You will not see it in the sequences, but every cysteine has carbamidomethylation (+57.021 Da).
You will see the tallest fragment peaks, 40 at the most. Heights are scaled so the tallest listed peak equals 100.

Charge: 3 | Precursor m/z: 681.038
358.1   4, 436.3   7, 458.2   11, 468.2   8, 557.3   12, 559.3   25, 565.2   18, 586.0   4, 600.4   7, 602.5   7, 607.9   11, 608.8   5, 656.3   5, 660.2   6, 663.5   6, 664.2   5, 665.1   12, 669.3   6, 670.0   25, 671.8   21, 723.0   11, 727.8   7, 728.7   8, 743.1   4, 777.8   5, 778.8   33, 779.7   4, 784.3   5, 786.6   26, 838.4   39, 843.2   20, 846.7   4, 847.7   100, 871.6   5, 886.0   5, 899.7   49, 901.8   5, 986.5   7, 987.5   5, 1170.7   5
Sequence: unknown
Observed mass: 2040.092 Da

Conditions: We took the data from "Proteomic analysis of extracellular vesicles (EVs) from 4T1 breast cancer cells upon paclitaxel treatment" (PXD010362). The sample was obtained from Mus musculus. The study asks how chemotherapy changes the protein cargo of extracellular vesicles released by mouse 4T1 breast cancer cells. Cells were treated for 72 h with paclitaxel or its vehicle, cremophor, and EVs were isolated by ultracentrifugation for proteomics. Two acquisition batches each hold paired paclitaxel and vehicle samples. The sample: strain: 4T1; material: extracellular vesicles; treatment: vehicle (cremophor); time: 72 h; medium: EV-depleted medium with 5% FBS. Spectrometer: LTQ Orbitrap Elite. MS2 resolution: low (0.5 m/z tolerance).